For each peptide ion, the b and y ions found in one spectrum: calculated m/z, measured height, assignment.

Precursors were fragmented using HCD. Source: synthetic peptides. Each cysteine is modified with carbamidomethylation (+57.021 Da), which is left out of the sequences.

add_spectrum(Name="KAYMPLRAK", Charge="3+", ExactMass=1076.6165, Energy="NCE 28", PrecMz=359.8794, peakList=[(147.113, 17, "y1"), (200.139, 3, "b2"), (218.150, 2, "y2"), (292.698, 22, "y5²⁺"), (358.218, 8, "y6²⁺"), (363.203, 10, "b3"), (374.251, 8, "y3"), (439.749, 2, "y7²⁺"), (475.268, 10, "y8²⁺"), (487.335, 16, "y4"), (494.243, 6, "b4"), (584.388, 100, "y5"), (715.428, 17, "y6")])

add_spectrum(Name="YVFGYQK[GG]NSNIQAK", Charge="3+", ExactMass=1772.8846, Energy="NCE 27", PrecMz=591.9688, peakList=[(147.113, 7, "y1"), (218.150, 9, "y2"), (263.139, 30, "b2"), (346.208, 9, "y3"), (459.293, 5, "y4"), (500.748, 2, "b7²⁺"), (508.778, 5, "y8²⁺"), (572.807, 5, "y9²⁺"), (573.336, 8, "y5"), (654.339, 12, "y10²⁺"), (660.367, 13, "y6"), (682.849, 18, "y11²⁺"), (756.384, 100, "y12²⁺"), (758.351, 3, "b6"), (774.410, 23, "y7"), (805.918, 8, "y13²⁺"), (1000.489, 3, "b7"), (1016.548, 14, "y8")])

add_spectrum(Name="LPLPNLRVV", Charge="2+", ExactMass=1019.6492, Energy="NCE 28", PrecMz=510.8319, peakList=[(211.144, 42, "b2"), (324.228, 13, "b3"), (349.221, 22, "y6²⁺"), (373.256, 2, "y3"), (405.763, 9, "y7²⁺"), (454.290, 29, "y8²⁺"), (486.340, 6, "y4"), (600.383, 3, "y5"), (697.436, 100, "y6"), (810.520, 24, "y7"), (907.572, 10, "y8")])

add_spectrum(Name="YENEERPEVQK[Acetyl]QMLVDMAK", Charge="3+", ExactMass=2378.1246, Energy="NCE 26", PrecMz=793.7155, peakList=[(147.113, 9, "y1"), (218.150, 6, "y2"), (293.113, 34, "b2"), (349.190, 7, "y3"), (464.217, 9, "y4"), (563.286, 8, "y5"), (617.320, 8, "y10²⁺"), (676.370, 17, "y6"), (807.410, 32, "y7"), (821.342, 7, "b6"), (922.474, 26, "y15²⁺"), (935.469, 23, "y8"), (986.995, 18, "y16²⁺"), (1044.017, 100, "y17²⁺"), (1047.438, 7, "b8"), (1105.574, 22, "y9"), (1108.538, 20, "y18²⁺"), (1146.506, 19, "b9"), (1274.565, 8, "b10")])

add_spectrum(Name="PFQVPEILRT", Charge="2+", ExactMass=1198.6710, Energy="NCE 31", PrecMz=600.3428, peakList=[(245.128, 18, "b2"), (276.167, 1, "y2"), (364.719, 4, "y6²⁺"), (373.187, 52, "b3"), (389.251, 1, "y3"), (472.255, 9, "b4"), (502.335, 4, "y4"), (631.377, 2, "y5"), (728.430, 100, "y6"), (827.499, 25, "y7"), (955.557, 33, "y8"), (1102.625, 12, "y9")])

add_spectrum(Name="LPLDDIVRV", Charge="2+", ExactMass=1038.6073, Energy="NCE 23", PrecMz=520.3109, peakList=[(118.086, 1, "y1"), (211.144, 13, "b2"), (274.187, 2, "y2"), (324.228, 3, "b3"), (373.256, 2, "y3"), (415.243, 3, "y7²⁺"), (439.255, 3, "b4"), (461.771, 5, "b8²⁺"), (463.769, 100, "y8²⁺"), (486.340, 3, "y4"), (554.282, 2, "b5"), (601.367, 6, "y5"), (716.394, 16, "y6"), (829.478, 24, "y7"), (926.531, 11, "y8")])

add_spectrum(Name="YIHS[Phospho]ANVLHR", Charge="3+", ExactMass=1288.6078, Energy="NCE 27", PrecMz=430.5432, peakList=[(156.593, 9, "y2²⁺"), (175.119, 31, "y1"), (213.135, 15, "y3²⁺"), (262.669, 7, "y4²⁺"), (277.155, 7, "b2"), (312.178, 96, "y2"), (319.690, 2, "y5²⁺"), (383.650, 12, "b6²⁺"), (414.214, 14, "b3"), (425.262, 100, "y3"), (433.184, 4, "b7²⁺"), (438.708, 3, "y7²⁺"), (507.237, 52, "y8²⁺"), (524.330, 20, "y4"), (563.779, 8, "y9²⁺"), (581.212, 2, "b4"), (638.373, 5, "y5"), (652.249, 4, "b5"), (709.410, 7, "y6"), (766.292, 36, "b6"), (865.360, 16, "b7"), (876.409, 6, "y7")])

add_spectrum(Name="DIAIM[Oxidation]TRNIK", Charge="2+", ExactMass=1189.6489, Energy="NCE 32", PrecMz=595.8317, peakList=[(147.113, 25, "y1"), (229.118, 100, "b2"), (260.197, 5, "y2"), (300.155, 90, "b3"), (374.240, 5, "y3"), (389.716, 7, "y6²⁺"), (413.239, 8, "b4"), (446.258, 30, "y7²⁺"), (466.237, 3, "b8²⁺"), (481.776, 82, "y8²⁺"), (530.341, 7, "y4"), (538.318, 22, "y9²⁺"), (631.389, 30, "y5"), (778.424, 58, "y6"), (817.424, 5, "b7"), (891.508, 35, "y7"), (931.467, 18, "b8"), (962.545, 62, "y8"), (1044.551, 10, "b9")])

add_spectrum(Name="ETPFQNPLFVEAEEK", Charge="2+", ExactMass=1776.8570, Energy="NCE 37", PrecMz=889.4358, peakList=[(147.113, 20, "y1"), (231.098, 8, "b2"), (276.155, 27, "y2"), (405.198, 13, "y3"), (475.219, 4, "b4"), (476.235, 57, "y4"), (605.278, 50, "y5"), (704.346, 46, "y6"), (851.415, 51, "y7"), (964.499, 14, "y8"), (1061.551, 100, "y9"), (1175.594, 26, "y10"), (1303.653, 6, "y11")])

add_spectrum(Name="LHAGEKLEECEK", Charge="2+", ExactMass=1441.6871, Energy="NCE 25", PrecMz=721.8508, peakList=[(147.113, 9, "y1"), (251.150, 100, "b2"), (276.155, 6, "y2"), (322.187, 35, "b3"), (379.209, 5, "b4"), (436.186, 18, "y3"), (508.251, 14, "b5"), (565.229, 13, "y4"), (584.277, 4, "b10²⁺"), (596.779, 26, "y10²⁺"), (636.346, 8, "b6"), (648.798, 20, "b11²⁺"), (665.309, 78, "y11²⁺"), (694.271, 13, "y5"), (749.430, 6, "b7"), (807.355, 13, "y6"), (878.473, 12, "b8"), (935.450, 15, "y7"), (1007.516, 13, "b9"), (1064.493, 5, "y8"), (1121.514, 33, "y9"), (1167.546, 5, "b10"), (1192.551, 93, "y10"), (1296.589, 7, "b11")])